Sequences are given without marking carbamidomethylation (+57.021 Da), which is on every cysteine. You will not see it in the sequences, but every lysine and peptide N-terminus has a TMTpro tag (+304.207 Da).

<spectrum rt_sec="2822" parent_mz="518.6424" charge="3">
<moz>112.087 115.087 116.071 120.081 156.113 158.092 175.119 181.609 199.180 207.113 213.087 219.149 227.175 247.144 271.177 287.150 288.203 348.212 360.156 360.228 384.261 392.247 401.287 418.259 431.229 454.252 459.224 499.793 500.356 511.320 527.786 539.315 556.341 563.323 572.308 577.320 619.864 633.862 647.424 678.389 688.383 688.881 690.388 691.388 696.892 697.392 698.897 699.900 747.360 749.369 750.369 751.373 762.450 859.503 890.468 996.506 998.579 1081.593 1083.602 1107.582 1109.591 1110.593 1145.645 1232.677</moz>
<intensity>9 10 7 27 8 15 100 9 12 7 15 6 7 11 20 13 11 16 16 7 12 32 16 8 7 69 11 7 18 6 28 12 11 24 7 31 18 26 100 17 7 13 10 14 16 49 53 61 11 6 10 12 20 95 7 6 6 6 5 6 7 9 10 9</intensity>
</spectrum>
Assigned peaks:
mz,ion
112.087,R-NH3 immonium
120.081,F immonium
158.092,y1-NH3
175.119,y1
199.180,int. LI-CO
213.087,int. PD
219.149,int. FV-CO
227.175,int. LI
247.144,int. FV
271.177,y2-NH3
288.203,y2
348.212,b3++
360.156,int. PDF
360.228,int. FVL
384.261,y3-NH3
392.247,b1
401.287,y3
454.252,b5++
459.224,int. PDFV
499.793,y8-NH3++
500.356,y4
511.320,a2
527.786,b6++
539.315,b2
572.308,int. PDFVL
577.320,b7++
633.862,b8++
647.424,y5
678.389,b3-NH3
762.450,y6
859.503,y7
890.468,b5-NH3
998.579,y8-NH3
1145.645,y9-NH3
Possible sequences: {"SFRPDFVLIR": "very high, 99%"}
Theoretical neutral mass: 1552.9050 Da; Mass error: +0.2 ppm; Protein: Synapsin-2 (SYN2, Q92777); Taxon: Homo sapiens; Measured neutral mass: 1552.905 Da; Residues the ladder does not order: none

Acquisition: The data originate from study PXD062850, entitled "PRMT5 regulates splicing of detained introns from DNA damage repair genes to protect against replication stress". The biological material was derived from Homo sapiens. The sample: material: Merkel cell carcinoma cells. Digestion was done with trypsin. The measurements used Orbitrap Eclipse as the mass spectrometer and HCD for fragmentation.